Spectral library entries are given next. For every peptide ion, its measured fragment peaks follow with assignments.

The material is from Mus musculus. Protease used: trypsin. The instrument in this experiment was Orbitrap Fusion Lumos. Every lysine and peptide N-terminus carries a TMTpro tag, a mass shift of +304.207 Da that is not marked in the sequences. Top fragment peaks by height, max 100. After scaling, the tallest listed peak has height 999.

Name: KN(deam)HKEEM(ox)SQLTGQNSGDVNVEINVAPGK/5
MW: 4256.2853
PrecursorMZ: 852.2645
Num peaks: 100
169.097 16 internal-AP
186.123 60 internal-VN-CO
214.118 76 internal-VN
228.133 33 internal-IN
230.170 58
233.180 19
302.699 16
305.213 33 tag ion
327.202 23 internal-INV
338.719 14 y4^2+
339.165 17
343.160 24 internal-NVE
369.261 25 b1^2+
388.287 14
395.228 19
451.319 108 y1
456.247 19 internal-NVEI
508.340 145 y2
580.362 48
604.391 35
605.393 999 y3
605.451 19
660.042 19
671.607 15
675.428 15
676.430 261 y4
689.480 17
709.401 27
711.457 18 b4^2+
714.379 44
737.516 24 b1
753.640 42
775.499 22 y5
778.157 18
778.407 36
789.457 17
806.427 16
825.109 14
830.783 26
840.459 28
863.961 18
875.466 19
889.540 30 y6
894.806 23
911.488 26
927.483 22
938.483 24
950.844 32
962.840 14
974.534 15
995.185 24
998.842 18
1000.862 19
1009.531 21
1012.547 34 b9-H2O^2+
1021.881 34
1042.880 22 b20^3+
1085.894 38 b21^3+
1087.622 71
1126.625 16
1128.632 15 b11^2+
1197.619 19
1408.224 17
1428.747 92
1435.724 14
1550.939 18 b5
1563.816 41 b20^2+
1643.881 39
1685.883 23
1744.919 15
1791.435 14 b24^2+
2042.115 40 b9
2091.200 37 b10-CH4SO
2155.197 76 b10
2256.242 56 b11
2377.327 16 b13-CH4SO
2395.225 42
2441.315 70 b13
2491.347 60
2537.360 52 b14-H2O
2555.374 497 b14
2642.400 24 b15
2700.420 17
2750.444 52 b17-CH4SO
2796.445 25 b17-H2O
2814.445 237 b17
2896.492 26 b18-NH3
2913.516 97 b18
2963.555 40 b19-CH4SO
3009.564 15 b19-H2O
3027.556 145 b19
3063.622 17
3082.651 36
3109.610 16 b20-NH3
3127.628 199
3192.667 22
3238.648 18 b21-NH3
3256.668 78
3582.867 51
4048.224 39
Probability correct: 0.95

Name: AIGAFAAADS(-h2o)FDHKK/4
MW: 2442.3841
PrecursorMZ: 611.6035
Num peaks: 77
110.071 44 imm(H)
115.086 22 internal-AA-CO
120.080 544 imm(F)
143.081 45 internal-AA
175.118 29
191.117 18 internal-AF-CO
219.112 31 internal-AF
230.170 69
232.176 12
256.092 18 internal-ADS(-h2o)
258.108 23 internal-AAD
290.149 24 internal-AFA
305.214 70 tag ion
323.224 43
327.130 14 internal-AADS(-h2o)
329.145 19 internal-AAAD
348.256 26 a1
376.251 122 b1
388.288 58
391.193 11
404.283 12
440.282 13
451.319 147 y1
461.341 11 a2
469.182 13 internal-S(-h2o)FDH
489.335 87 b2
504.277 22
545.354 11
546.357 280 b3
588.401 11
589.399 64 a4
616.391 27
617.393 999 b4
675.900 18
716.439 10
718.416 34
723.486 13
736.467 57 a5
764.462 554 b5
789.453 118
807.504 10 a6
835.499 296 b6
859.545 12
865.560 11
883.622 111 y2
886.506 42
901.484 14
906.536 74 b7
977.575 14 b8
983.559 32
1020.680 258 y3
1092.601 59 b9
1092.624 14
1120.618 84
1127.656 16
1135.707 102 y4
1161.621 22 b10
1173.629 50
1191.663 11
1282.776 95 y5
1305.696 10
1306.688 21
1333.785 19 y6-H2O
1351.798 526 y6
1448.763 13
1466.824 147 y7
1512.870 10
1514.872 11
1537.862 138 y8
1608.899 115 y9
1679.935 45 y10
1827.004 13 y11
1832.791 15
1955.066 10 y13
2184.237 22
2283.254 11
2368.244 15
Probability correct: 0.85